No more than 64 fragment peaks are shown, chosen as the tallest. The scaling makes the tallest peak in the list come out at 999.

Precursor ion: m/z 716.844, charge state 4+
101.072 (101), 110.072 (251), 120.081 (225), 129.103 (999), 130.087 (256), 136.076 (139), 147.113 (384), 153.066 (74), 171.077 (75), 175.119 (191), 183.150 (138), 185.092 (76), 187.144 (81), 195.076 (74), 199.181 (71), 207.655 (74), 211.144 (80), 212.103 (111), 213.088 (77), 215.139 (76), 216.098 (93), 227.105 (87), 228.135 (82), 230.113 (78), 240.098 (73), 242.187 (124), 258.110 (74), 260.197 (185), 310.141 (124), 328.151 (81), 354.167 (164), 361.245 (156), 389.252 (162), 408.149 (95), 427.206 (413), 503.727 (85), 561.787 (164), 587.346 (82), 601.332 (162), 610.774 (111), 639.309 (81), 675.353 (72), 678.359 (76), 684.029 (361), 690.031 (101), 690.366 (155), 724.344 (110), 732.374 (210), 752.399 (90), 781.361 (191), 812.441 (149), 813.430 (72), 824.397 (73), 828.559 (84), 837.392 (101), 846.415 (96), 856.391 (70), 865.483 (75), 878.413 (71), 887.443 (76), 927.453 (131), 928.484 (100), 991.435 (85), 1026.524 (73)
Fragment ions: -
Ranking: no reliable match

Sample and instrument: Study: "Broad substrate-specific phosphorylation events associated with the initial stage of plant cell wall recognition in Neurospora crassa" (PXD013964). Taxon: Neurospora crassa. Conditions of this sample: strain: FGSC 2489; genotype: wild type; medium: Vogel's salts, pre-grown on 2% sucrose; treatment: no carbon; time: 1 hour; extract: IMAC phosphopeptide enrichment. These spectra were measured on Q Exactive.